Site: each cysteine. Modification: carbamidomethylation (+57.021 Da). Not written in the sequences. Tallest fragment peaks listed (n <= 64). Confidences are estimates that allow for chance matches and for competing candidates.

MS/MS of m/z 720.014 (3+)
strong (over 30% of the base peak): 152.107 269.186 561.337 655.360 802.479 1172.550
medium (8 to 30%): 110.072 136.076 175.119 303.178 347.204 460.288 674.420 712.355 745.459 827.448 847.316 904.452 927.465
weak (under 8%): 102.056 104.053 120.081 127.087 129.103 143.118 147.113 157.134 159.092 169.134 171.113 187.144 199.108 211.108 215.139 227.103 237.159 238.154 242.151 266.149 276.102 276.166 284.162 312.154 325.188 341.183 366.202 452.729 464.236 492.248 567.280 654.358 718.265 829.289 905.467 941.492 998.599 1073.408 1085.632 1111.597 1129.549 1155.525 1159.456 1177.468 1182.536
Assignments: 175.12 [y1+]; 276.17 [y2+]; 347.20 [y3+]; 460.29 [y4+]; 561.34 [y5+]; 674.42 [y6+]; 745.46 [y7+]; 802.48 [y8+]; 998.60 [y9+]; 1085.63 [y10+]; 171.11 [b2+]; 718.27 [b7+]; 847.32 [b8+]; 1073.41 [b10+]; 143.12 [a2+]; 242.15 [GAI internal]; 325.19 [K(+68.03)GA internal]; 341.18 [SK(+68.03)G internal]; 567.28 [PESK(+68.03)G internal]; 102.06 [E immonium]; 104.05 [M immonium]
Proposed peptide: LGDGEMDEPESK(+68.03)GAITIATR, fairly high, 90%
Mods: crotonylation on K12
Elemental formula: C90H148N24O35S
Calculated mass: 2157.0260 Da
Matched intensity: 35%
Bonds covered: 13 of 19
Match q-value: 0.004
Protein match: Pyruvate dehydrogenase E1 component (aceE, P0AFG9)
Residues the ladder does not order: L1-G2, D3-D7, P9-E10

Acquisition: The sample under study is from Escherichia coli. Experimental condition: material: whole-cell protein; genotype: wild type; extract: crotonyl-lysine peptide enrichment. enzyme=trypsin. Instrument = Q Exactive; fragmentation = HCD.